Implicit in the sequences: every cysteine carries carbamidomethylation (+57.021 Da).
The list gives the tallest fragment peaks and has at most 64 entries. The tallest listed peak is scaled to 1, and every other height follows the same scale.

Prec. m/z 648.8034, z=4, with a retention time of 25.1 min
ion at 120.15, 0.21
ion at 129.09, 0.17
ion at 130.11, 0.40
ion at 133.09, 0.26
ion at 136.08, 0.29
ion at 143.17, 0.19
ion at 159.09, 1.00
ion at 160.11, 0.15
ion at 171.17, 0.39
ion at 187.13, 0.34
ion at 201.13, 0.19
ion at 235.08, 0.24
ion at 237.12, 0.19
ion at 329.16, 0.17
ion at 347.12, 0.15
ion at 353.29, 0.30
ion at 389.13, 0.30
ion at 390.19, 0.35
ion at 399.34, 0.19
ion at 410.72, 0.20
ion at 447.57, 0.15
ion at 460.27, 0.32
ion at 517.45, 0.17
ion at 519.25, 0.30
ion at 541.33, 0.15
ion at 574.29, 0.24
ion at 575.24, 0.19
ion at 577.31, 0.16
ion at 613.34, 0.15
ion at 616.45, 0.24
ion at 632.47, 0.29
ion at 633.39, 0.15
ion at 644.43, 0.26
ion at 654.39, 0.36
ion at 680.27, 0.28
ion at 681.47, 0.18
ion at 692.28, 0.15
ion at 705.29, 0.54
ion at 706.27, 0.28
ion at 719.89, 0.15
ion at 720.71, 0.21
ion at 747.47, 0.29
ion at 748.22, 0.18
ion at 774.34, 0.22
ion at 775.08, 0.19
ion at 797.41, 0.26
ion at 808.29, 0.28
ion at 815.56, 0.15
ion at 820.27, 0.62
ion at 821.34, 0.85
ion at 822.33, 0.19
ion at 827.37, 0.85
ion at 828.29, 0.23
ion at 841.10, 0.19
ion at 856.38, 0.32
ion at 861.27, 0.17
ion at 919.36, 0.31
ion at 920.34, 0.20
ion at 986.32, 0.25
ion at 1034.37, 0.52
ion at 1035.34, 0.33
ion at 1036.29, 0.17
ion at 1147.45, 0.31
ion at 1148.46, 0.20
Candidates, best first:
  LGTYDGHQGAVWCLDVDWESRK	99%
Calculated mass: 2591.1863 Da; Bond coverage: 13 of 21; Source protein: Eukaryotic translation initiation factor 3 subunit I (eIF3i, O02195); Location: 45-66; Taxon: Drosophila melanogaster; Measured neutral mass: 2591.184 Da
Ion assignments:
129.09 y1-H2O
136.08 Imm-Y
159.09 Imm-W
171.17 b2
353.29 y5++
390.19 y3
410.72 y6++
460.27 y7++
519.25 y4
541.33 b11-H2O++
574.29 y9++ or y14+++
644.43 prec-H2O++++
654.39 y10++
705.29 y5
706.27 y5 M+1
747.47 y11++
774.34 y19+++
808.29 y20+++
820.27 y6
827.37 y21+++
861.27 y14++
919.36 y7
920.34 y7 M+1
1034.37 y8
1035.34 y8 M+1
1147.45 y9
1148.46 y9 M+1

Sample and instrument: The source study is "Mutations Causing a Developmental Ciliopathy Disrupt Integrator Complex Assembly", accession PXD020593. Species in the dataset: Drosophila melanogaster and Homo sapiens. Protein digestion was performed with trypsin. The instrument in this experiment was Orbitrap Fusion. Fragment tolerance: 0.5 m/z.